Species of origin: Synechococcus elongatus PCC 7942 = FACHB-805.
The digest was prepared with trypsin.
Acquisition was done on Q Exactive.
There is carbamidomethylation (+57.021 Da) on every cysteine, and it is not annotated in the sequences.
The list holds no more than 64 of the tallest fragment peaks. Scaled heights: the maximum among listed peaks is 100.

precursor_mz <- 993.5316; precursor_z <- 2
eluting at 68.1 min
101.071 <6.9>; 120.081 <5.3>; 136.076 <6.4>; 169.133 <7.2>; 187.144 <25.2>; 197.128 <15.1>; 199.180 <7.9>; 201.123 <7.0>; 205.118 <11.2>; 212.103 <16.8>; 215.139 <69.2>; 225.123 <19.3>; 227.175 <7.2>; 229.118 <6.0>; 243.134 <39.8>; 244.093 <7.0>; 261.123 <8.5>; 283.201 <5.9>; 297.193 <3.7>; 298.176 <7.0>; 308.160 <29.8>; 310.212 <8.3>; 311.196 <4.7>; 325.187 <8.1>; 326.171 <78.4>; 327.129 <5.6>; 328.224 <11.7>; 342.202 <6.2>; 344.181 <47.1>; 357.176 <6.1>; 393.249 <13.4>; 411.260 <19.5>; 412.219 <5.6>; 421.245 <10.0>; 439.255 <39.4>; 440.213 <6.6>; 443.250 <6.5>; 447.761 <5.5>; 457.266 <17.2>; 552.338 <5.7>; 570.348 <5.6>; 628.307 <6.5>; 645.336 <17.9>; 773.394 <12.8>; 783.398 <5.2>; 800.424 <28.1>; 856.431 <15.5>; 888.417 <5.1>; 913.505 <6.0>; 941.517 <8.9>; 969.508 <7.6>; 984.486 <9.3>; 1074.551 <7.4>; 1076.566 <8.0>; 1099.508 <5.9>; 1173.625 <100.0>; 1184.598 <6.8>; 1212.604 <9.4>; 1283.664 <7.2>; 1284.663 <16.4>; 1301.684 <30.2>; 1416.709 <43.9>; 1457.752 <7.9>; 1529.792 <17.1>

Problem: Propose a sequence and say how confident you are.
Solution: ELTLLDQPYIRDPNISV (0.99)

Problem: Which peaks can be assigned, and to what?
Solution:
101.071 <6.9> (imm(Q)); 120.081 <5.3> (?); 136.076 <6.4> (imm(Y)); 169.133 <7.2> (?); 187.144 <25.2> (?); 197.128 <15.1> (?); 199.180 <7.9> (LL-CO internal); 201.123 <7.0> (IS internal); 205.118 <11.2> (y2); 212.103 <16.8> (PN internal); 215.139 <69.2> (a2); 225.123 <19.3> (b2-H2O); 227.175 <7.2> (LL internal); 229.118 <6.0> (LD internal); 243.134 <39.8> (b2); 244.093 <7.0> (DQ internal); 261.123 <8.5> (PY internal); 283.201 <5.9> (?); 297.193 <3.7> (?); 298.176 <7.0> (?); 308.160 <29.8> (?); 310.212 <8.3> (LTL-H2O internal); 311.196 <4.7> (?); 325.187 <8.1> (PNI internal); 326.171 <78.4> (b3-H2O); 327.129 <5.6> (DPN internal); 328.224 <11.7> (LTL internal); 342.202 <6.2> (LLD internal); 344.181 <47.1> (b3); 357.176 <6.1> (LDQ internal); 393.249 <13.4> (?); 411.260 <19.5> (?); 412.219 <5.6> (PNIS internal); 421.245 <10.0> (?); 439.255 <39.4> (b4-H2O); 440.213 <6.6> (DPNI internal); 443.250 <6.5> (TLLD internal); 447.761 <5.5> (?); 457.266 <17.2> (b4); 552.338 <5.7> (b5-H2O); 570.348 <5.6> (b5); 628.307 <6.5> (?); 645.336 <17.9> (PYIRD internal); 773.394 <12.8> (?); 783.398 <5.2> (y7-NH3); 800.424 <28.1> (y7); 856.431 <15.5> (?); 888.417 <5.1> (?); 913.505 <6.0> (y8); 941.517 <8.9> (?); 969.508 <7.6> (?); 984.486 <9.3> (?); 1074.551 <7.4> (?); 1076.566 <8.0> (y9); 1099.508 <5.9> (?); 1173.625 <100.0> (y10); 1184.598 <6.8> (?); 1212.604 <9.4> (?); 1283.664 <7.2> (y11-H2O); 1284.663 <16.4> (y11-NH3); 1301.684 <30.2> (y11); 1416.709 <43.9> (y12); 1457.752 <7.9> (b12); 1529.792 <17.1> (y13)

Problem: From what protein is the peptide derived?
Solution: Elongation factor Ts (tsf, Q31K58), residues 156 to 172.

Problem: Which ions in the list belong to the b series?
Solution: b2, b3, b4, b5 and b12.